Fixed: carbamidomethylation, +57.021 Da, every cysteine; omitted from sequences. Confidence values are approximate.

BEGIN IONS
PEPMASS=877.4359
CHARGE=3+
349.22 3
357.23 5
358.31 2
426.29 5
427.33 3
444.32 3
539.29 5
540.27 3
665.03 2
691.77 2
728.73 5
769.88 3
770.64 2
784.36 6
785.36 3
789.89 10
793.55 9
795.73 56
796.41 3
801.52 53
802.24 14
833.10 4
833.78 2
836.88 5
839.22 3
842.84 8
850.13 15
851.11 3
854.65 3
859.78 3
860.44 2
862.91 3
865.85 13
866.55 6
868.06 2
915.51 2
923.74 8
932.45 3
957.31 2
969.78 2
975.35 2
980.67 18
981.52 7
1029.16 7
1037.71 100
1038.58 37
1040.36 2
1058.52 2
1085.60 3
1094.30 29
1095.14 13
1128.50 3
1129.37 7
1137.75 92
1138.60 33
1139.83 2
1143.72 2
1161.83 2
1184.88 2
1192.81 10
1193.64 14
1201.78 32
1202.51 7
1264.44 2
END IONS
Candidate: DIQSLNNFIEEQLSNSPEKPEAK (probable)
Modifications: none; Chemical formula: C113H180N30O42; Precursor mass error: -0.5 ppm; Measured neutral mass: 2629.286 Da; Residues whose order the peaks leave open: D1-I2, S4-L5, E10-K23
Fragment ions:
- y18²⁺, 1037.71
- y20²⁺, 1137.75
- y21³⁺, 801.52
- y21²⁺, 1201.78
- y19²⁺ or b19²⁺, 1094.30
- y17²⁺, 980.67
- y15²⁺, 850.13
- y21-H2O²⁺, 1192.81
- y14²⁺, 793.55
- y16²⁺, 923.74
- b5-H2O, 539.29
- b3, 357.23
- b8, 932.45

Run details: Species sampled: Magallana gigas. Experimental condition: material: gill mitochondria; extract: phosphoprotein-enriched mitochondrial proteins. Digest: trypsin. MS2 resolution: low (0.5 m/z tolerance).